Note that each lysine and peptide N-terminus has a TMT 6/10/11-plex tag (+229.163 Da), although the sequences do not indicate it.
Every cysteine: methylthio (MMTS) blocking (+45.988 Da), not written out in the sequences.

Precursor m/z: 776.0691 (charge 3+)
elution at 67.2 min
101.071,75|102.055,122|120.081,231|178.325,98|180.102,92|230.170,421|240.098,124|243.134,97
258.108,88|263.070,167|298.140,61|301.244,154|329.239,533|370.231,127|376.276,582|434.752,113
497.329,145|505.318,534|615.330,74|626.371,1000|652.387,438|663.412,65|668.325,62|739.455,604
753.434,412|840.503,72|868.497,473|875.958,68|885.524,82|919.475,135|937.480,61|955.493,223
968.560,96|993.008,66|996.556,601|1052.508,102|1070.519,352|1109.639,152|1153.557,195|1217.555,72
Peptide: VPAELEQIM[+15.9949]DSDTFEK (99%)
Modified residues: oxidation on M9
Formula: C96[13C]8H166N20[15N]2O35S
Explained intensity: 90%
Bonds covered: 13 of 15
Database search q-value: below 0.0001
Source protein: CAAX prenyl protease 1 homolog (Zmpste24, Q80W54)
Position in protein: 51-66
Organism: Mus musculus
Measured neutral mass: 2325.185 Da
Ion assignments: 376.276 -> y1 | 505.318 -> y2 | 652.387 -> y3 | 753.434 -> y4 | 955.493 -> y6 | 1070.519 -> y7 | 1217.555 -> y8 | 329.239 -> b1 | 497.329 -> b3 | 626.371 -> b4 | 739.455 -> b5 | 868.497 -> b6 | 996.556 -> b7 | 1109.639 -> b8 | 937.480 -> y6-H2O | 1052.508 -> y7-H2O | 1153.557 -> y8-CH4SO | 301.244 -> a1 | 840.503 -> a6 | 968.560 -> a7 | 240.098 -> EQ-H2O internal | 243.134 -> EL internal | 258.108 -> EQ internal | 263.070 -> M[+15.9949]D internal | 298.140 -> PAE internal | 668.325 -> PAELEQ internal | 101.071 -> immonium Q | 102.055 -> immonium E | 120.081 -> immonium F | 230.170 -> tag ion

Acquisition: Source species: Mus musculus. Proteins were digested with trypsin. Note that the instrument was Orbitrap Fusion Lumos.